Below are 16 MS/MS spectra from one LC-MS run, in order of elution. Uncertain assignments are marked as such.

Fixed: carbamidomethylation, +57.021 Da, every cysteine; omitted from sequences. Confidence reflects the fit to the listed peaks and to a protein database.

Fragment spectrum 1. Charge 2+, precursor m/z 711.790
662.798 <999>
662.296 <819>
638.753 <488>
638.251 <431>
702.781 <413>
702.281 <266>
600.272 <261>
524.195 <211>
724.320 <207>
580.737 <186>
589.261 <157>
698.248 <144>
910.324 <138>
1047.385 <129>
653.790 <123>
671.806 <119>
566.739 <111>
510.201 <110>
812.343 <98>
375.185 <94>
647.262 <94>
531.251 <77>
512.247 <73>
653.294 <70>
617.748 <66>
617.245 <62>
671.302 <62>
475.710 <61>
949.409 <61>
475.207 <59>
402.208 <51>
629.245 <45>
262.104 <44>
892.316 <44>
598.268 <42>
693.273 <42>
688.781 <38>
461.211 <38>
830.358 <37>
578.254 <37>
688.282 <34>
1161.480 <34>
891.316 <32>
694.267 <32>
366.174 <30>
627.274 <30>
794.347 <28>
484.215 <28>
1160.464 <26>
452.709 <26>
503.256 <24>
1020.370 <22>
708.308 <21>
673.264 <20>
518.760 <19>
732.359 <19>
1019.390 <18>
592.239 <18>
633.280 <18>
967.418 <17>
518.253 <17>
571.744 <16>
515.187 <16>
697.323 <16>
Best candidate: unidentified

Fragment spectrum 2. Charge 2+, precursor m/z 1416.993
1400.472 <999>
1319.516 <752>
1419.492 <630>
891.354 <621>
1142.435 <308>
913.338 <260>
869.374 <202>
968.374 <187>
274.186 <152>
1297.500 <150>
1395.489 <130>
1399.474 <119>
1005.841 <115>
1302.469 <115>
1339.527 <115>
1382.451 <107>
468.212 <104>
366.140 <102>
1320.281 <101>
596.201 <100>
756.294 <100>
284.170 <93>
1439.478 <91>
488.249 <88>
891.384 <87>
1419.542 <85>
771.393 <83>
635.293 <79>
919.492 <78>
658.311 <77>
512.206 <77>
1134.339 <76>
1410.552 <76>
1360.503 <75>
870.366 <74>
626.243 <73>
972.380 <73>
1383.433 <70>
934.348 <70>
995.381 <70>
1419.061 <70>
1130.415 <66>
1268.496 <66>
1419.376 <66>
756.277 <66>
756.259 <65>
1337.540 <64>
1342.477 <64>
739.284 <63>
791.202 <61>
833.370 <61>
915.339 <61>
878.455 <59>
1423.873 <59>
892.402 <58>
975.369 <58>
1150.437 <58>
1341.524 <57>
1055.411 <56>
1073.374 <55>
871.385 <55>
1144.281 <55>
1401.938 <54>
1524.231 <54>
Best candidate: not identified

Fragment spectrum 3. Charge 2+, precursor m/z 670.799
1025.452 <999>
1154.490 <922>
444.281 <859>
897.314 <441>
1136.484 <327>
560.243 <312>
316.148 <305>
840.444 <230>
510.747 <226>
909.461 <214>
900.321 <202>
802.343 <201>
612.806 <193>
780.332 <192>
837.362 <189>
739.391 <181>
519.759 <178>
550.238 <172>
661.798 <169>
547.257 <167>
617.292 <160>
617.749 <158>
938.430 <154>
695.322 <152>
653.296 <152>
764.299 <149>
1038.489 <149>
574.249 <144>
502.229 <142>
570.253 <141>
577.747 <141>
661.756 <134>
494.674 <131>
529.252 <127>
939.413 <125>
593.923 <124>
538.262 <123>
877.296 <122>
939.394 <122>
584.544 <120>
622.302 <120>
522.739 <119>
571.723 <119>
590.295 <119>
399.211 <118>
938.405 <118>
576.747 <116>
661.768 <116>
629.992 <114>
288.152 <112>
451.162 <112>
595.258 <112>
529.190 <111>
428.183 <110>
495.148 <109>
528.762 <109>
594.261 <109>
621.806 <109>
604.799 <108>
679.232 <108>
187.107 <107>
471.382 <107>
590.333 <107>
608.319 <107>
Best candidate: unassigned

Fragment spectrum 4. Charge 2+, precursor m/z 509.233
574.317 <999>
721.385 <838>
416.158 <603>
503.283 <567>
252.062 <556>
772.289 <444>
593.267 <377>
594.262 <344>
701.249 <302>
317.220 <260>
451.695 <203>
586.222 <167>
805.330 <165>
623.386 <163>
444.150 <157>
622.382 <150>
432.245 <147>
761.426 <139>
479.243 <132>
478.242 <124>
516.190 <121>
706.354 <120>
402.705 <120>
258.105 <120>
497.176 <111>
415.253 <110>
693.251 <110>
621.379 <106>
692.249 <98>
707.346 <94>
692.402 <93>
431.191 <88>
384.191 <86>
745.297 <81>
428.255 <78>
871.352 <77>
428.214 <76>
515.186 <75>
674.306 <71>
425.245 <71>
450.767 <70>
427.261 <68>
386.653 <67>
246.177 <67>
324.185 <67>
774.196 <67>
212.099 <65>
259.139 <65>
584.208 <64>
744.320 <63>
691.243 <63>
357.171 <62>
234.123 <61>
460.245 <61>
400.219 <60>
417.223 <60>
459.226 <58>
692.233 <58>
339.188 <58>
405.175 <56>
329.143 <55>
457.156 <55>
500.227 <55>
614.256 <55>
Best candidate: unidentified

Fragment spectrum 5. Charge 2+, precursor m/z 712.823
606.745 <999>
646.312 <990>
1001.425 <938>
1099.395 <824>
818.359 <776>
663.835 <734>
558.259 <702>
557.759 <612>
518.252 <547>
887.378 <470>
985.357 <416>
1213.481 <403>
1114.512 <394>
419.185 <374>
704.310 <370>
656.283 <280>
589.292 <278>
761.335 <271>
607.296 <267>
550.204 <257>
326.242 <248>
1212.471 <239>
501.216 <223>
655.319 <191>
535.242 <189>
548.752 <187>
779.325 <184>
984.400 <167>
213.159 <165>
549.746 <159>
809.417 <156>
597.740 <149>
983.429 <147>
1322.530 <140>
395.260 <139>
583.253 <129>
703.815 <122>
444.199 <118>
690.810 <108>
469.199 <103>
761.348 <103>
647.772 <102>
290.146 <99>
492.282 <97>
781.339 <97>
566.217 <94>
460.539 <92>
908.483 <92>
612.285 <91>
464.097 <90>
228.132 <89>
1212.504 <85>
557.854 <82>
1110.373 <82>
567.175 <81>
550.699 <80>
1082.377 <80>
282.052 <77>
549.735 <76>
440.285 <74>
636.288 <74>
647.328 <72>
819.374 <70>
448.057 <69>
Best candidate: VLLT[+79.9663]HEVMCSR
Estimated probability: 35%
Matched peaks: 213.16 (b2); 326.24 (b3); 501.22 (y8-H3PO4^2); 550.20 (y8^2); 557.76 (y9-H3PO4^2); 558.26 (y9-H3PO4^2 isotope); 597.74 (y9-H2O^2); 606.75 (y9^2); 663.84 (parent-H3PO4^2); 703.82 (parent-H2O^2); 704.31 (parent-NH3^2); 781.34 (y6); 1001.43 (y8-H3PO4); 1082.38 (y8-NH3); 1099.40 (y8); 1114.51 (y9-H3PO4); 1212.47 (y9)

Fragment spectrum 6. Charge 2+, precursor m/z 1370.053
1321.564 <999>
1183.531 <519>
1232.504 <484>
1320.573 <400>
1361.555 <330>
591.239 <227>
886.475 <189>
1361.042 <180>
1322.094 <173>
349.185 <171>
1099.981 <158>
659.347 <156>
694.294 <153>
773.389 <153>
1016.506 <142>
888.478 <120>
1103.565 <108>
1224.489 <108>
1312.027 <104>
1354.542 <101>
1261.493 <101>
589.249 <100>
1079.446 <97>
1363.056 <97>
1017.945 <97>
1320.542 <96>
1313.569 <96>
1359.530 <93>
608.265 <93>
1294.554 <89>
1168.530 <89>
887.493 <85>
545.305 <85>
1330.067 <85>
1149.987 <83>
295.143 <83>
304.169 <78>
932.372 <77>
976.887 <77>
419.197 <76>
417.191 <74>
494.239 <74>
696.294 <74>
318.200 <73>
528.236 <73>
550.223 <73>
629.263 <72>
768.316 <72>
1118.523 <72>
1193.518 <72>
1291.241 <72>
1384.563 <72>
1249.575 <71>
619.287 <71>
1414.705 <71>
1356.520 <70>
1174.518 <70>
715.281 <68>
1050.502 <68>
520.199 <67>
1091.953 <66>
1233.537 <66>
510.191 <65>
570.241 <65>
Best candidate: none found

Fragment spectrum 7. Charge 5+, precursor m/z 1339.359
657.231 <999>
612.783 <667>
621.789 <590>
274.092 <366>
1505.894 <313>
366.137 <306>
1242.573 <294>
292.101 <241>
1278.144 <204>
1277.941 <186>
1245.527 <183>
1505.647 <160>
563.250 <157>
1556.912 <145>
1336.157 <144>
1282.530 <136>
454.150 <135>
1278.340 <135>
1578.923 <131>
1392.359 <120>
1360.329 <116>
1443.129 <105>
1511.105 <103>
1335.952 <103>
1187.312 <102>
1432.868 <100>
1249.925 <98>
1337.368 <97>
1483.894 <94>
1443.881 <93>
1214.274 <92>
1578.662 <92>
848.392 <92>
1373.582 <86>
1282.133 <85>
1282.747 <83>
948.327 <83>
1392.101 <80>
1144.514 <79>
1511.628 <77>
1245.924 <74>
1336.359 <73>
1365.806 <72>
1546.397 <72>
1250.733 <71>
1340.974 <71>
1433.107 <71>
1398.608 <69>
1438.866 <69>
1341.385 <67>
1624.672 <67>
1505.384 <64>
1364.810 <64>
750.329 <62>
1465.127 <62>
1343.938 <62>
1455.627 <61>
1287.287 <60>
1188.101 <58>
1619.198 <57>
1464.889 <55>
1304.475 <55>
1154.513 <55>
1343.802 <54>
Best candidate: unknown

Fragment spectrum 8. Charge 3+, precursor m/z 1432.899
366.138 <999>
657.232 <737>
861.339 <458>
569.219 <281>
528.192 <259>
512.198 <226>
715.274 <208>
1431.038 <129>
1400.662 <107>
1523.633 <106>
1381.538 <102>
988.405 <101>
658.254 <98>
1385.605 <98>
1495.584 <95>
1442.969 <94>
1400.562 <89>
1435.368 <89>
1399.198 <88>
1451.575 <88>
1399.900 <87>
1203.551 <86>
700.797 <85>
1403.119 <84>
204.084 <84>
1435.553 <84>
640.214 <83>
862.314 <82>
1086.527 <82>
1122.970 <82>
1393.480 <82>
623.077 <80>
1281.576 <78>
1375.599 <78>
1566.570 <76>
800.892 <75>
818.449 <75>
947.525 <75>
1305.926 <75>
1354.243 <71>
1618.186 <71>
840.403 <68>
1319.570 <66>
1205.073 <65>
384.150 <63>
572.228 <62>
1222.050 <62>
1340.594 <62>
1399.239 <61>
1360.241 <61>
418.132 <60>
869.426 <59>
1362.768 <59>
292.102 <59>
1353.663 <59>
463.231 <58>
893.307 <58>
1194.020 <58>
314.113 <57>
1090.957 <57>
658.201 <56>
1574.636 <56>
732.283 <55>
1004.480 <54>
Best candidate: unknown

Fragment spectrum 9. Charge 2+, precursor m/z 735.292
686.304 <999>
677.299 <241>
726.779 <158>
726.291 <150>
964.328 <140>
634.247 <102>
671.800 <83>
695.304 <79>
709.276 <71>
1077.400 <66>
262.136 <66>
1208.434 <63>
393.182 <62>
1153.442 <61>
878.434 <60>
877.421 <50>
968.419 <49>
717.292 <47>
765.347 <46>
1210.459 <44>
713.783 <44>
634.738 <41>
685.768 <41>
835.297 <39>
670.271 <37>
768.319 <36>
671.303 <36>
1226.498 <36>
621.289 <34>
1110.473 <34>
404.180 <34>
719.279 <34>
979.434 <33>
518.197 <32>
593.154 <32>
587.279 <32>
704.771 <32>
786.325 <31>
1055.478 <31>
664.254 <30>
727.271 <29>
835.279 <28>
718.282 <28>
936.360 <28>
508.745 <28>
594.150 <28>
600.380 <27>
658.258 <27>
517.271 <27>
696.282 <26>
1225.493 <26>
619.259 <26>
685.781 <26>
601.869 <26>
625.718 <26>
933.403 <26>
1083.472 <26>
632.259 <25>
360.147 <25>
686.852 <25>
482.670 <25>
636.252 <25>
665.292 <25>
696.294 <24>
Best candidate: AMGIMDKLS[+79.9663]T[+79.9663]DK
Estimated probability: 40%
Matched peaks: 262.14 (y2); 634.25 (y10^2); 1208.43 (b10); 1210.46 (y9); 1225.49 (b11-H3PO4); 1226.50 (b11-H3PO4 isotope)

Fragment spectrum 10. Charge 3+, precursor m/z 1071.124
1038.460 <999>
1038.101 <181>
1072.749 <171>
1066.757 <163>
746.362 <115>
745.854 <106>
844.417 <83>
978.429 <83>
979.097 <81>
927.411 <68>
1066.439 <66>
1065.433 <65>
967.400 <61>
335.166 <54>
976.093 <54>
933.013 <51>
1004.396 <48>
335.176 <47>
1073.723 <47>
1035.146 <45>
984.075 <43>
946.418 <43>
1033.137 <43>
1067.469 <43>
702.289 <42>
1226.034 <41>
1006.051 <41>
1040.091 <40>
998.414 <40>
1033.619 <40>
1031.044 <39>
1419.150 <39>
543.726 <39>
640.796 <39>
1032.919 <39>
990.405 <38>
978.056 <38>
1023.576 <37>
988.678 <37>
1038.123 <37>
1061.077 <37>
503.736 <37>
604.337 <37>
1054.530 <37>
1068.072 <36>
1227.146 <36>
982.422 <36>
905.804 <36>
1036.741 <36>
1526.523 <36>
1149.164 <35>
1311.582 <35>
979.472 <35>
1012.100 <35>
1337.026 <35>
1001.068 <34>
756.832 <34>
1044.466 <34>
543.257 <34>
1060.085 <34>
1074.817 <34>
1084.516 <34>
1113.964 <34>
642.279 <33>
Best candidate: unassigned

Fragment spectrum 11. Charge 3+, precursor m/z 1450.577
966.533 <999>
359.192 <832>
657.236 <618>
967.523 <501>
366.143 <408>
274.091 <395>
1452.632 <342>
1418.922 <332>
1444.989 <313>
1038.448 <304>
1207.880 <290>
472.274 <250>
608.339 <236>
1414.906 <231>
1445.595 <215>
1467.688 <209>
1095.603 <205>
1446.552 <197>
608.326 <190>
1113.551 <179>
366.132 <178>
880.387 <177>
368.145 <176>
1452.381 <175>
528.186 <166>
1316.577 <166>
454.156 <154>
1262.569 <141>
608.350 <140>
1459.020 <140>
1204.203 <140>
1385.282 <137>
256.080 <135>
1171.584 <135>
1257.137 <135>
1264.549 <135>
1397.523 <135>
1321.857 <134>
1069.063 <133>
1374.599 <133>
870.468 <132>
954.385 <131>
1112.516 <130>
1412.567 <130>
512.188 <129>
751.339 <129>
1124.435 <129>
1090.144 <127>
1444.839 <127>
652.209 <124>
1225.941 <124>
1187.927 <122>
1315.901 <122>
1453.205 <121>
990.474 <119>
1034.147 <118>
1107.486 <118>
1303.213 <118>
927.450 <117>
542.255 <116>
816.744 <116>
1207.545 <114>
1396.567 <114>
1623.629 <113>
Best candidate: unassigned

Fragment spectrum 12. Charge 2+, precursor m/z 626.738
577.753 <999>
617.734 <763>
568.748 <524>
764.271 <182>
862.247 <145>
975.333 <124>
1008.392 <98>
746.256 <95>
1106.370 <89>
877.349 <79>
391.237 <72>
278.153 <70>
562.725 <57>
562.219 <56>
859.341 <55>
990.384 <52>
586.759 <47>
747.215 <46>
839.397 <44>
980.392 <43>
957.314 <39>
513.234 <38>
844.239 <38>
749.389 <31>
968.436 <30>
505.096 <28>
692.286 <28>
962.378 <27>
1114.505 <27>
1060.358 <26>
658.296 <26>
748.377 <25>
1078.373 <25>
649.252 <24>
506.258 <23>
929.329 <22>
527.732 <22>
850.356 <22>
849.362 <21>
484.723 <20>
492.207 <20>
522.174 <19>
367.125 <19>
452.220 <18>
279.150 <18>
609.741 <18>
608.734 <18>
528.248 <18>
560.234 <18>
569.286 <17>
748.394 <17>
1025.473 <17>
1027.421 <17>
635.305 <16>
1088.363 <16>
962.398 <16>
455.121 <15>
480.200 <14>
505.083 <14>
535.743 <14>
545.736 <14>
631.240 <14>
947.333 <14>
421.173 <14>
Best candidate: no reliable match

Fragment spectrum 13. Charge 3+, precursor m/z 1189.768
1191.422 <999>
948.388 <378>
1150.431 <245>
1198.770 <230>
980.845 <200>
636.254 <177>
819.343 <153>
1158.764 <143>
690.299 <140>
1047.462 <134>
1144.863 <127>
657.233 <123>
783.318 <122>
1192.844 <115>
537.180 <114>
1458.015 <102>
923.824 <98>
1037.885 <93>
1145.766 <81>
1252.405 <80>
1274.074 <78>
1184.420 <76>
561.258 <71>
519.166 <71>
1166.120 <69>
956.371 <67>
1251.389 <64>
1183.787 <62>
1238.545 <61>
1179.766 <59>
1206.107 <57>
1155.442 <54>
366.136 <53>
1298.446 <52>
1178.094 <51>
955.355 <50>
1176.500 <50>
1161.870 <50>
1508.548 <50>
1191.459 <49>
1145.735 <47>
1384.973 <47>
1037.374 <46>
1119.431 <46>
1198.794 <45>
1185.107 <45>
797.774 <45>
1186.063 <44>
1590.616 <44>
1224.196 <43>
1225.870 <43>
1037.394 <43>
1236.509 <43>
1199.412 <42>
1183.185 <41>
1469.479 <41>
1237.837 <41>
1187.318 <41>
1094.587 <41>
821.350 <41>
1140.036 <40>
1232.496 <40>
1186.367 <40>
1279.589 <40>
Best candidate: KSSSGNENDEQDSDNANMSTQS[+79.9663]PVSS[+79.9663]EEYDR
Estimated probability: 20%
Lower-ranked matches: KSSSGNENDEQDSDNANMSTQS[+79.9663]PVS[+79.9663]SEEYDR (15%)
Matched peaks, taking the likeliest candidate: 561.26 (b6); 690.30 (b7); 980.85 (y16^2)

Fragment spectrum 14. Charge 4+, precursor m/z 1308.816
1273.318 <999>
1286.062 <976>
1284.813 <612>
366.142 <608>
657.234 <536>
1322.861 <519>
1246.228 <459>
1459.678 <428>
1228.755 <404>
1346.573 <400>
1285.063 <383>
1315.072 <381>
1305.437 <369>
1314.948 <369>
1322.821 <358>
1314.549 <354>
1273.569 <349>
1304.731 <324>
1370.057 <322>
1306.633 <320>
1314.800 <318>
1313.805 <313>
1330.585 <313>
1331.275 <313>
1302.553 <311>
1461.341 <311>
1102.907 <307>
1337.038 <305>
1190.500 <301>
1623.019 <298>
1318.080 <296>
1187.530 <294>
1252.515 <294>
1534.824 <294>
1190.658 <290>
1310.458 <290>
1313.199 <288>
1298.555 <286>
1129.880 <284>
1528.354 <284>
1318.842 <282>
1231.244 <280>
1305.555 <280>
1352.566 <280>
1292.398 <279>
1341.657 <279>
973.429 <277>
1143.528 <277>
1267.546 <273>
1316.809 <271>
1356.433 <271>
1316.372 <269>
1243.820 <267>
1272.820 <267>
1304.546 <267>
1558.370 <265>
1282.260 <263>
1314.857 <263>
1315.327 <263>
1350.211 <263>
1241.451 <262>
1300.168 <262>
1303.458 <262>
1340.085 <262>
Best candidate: no reliable match

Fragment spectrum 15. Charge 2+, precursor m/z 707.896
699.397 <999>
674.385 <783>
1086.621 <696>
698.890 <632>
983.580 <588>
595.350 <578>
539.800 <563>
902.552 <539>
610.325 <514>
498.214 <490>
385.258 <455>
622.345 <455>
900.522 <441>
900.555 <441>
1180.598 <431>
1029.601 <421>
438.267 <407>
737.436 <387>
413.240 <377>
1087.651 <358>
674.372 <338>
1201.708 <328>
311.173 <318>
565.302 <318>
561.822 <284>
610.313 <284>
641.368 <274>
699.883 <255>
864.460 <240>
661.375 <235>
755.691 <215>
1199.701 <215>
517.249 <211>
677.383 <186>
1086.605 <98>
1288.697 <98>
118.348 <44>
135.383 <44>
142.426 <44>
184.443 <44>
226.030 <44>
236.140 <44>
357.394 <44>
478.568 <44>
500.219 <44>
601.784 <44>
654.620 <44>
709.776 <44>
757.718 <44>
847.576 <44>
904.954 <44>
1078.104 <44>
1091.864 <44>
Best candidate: QSLGELIGTLNAAK
Estimated probability: 90%
Formula: C61H107N17O21
Matched peaks: 311.17 (b3-H2O); 413.24 (internal LGEL); 498.21 (b5-NH3); 610.33 (b6-H2O); 674.39 (y7); 698.89 (parent-H2O^2); 699.40 (parent-NH3^2); 900.56 (y9); 1029.60 (y10); 1086.62 (y11); 1199.70 (y12)

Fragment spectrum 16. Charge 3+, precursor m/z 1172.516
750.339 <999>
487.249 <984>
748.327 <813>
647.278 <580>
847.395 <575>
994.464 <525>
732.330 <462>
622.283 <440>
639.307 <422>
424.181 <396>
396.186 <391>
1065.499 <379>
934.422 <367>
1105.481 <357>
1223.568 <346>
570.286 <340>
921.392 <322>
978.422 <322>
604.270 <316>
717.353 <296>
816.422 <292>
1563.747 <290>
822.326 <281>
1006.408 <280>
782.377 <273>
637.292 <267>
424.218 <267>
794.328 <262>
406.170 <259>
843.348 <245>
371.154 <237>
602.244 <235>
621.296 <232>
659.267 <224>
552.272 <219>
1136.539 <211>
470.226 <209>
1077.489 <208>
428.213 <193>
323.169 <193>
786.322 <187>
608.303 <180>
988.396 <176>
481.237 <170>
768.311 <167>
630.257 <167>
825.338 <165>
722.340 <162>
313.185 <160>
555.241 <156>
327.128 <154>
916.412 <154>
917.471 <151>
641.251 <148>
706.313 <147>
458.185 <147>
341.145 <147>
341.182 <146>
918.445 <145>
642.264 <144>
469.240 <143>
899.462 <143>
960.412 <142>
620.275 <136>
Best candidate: no peptide assigned

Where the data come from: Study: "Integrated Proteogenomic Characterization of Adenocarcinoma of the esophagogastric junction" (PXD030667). The sample material stems from Homo sapiens. Digestion was done with trypsin. The measurements were made on autoflex.